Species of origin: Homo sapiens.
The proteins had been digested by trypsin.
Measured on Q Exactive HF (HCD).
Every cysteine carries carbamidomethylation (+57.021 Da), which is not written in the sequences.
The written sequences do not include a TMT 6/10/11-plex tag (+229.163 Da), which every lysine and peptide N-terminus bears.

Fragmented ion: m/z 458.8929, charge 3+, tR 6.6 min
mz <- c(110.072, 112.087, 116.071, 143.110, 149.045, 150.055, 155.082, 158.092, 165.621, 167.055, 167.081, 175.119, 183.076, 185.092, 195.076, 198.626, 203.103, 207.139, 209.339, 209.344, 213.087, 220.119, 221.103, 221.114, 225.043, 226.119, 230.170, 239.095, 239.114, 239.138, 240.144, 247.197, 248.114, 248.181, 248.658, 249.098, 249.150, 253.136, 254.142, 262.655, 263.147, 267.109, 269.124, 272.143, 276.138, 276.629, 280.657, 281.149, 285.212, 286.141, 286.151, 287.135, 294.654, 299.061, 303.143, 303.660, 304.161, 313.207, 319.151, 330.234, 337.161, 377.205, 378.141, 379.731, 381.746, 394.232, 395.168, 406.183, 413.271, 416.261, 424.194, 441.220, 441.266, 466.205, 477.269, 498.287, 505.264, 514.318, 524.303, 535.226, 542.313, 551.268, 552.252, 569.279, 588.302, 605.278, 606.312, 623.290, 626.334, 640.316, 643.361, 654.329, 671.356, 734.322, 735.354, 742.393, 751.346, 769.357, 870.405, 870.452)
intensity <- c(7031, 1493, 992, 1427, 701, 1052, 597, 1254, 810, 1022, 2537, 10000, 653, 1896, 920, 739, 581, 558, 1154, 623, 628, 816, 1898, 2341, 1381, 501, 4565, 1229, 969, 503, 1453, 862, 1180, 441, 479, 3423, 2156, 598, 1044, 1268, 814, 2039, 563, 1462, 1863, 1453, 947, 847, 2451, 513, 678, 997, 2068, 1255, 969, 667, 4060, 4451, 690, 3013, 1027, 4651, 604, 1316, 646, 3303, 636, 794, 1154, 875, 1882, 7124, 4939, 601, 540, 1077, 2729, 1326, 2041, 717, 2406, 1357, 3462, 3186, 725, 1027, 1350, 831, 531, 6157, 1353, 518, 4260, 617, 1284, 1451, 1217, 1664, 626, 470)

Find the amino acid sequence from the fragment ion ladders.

Neutral mass 1373.657 Da (precursor m/z 458.8929, 3+).

y ladder as read from the C-terminus, with water plus a proton (19.018) as the base:
y1 175.119: +156.101 = R
y2 304.161: +129.042 = E
y3 441.220: +137.059 = H
y4 569.279: +128.059 = Q
y5 640.316: +71.037 = A
y6 769.357: +129.041 = E
y7 870.405: +101.048 = T
End of the y ladder to MH+: 504.26 = a gap that could be M(+15.99) + Q, after taking off the terminal +229.16

Starting from a proton (1.007), the b series reads from the N-terminus:
b1 377.205: +376.198 = M(+15.99) with the terminal +229.16
b2 505.264: +128.059 = Q
b3 606.312: +101.048 = T
b4 735.354: +129.042 = E

M(ox)QTEAQHER, calculated mass 1373.656 Da, is the peptide that was matched.

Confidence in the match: 99%
Marked peaks:
- y1 +R, 175.119
- y2 +E, 304.161
- y3 +H, 441.220
- y3++, 221.114
- y4 +Q, 569.279
- y5 +A, 640.316
- y6 +E, 769.357
- y7 +T, 870.405
- b1 +M(ox), 377.205
- b2 +Q, 505.264
- b3 +T, 606.312
- b4 +E, 735.354
- y1-NH3, 158.092
- y2-H2O, 286.151
- y2-NH3, 287.135
- y3-NH3, 424.194
- y4-H2O, 551.268
- y4-NH3, 552.252
- y4-H2O++, 276.138
- y4-NH3++, 276.629
- y5-NH3, 623.290
- y6-H2O, 751.346
- b2-CH4SO, 441.266
- b3-CH4SO, 542.313
- b3-H2O, 588.302
- b4-CH4SO, 671.356
- b5-CH4SO, 742.393
- b6-CH4SO, 870.452
- a2, 477.269
- internal-HE-CO, 239.114
- internal-HE-H2O, 249.098
- internal-HE, 267.109
- internal-AQH, 337.161
- internal-QHE, 395.168
- internal-EAQH, 466.205
- imm H, 110.072
- imm R-NH3, 112.087
- intact tag, 230.170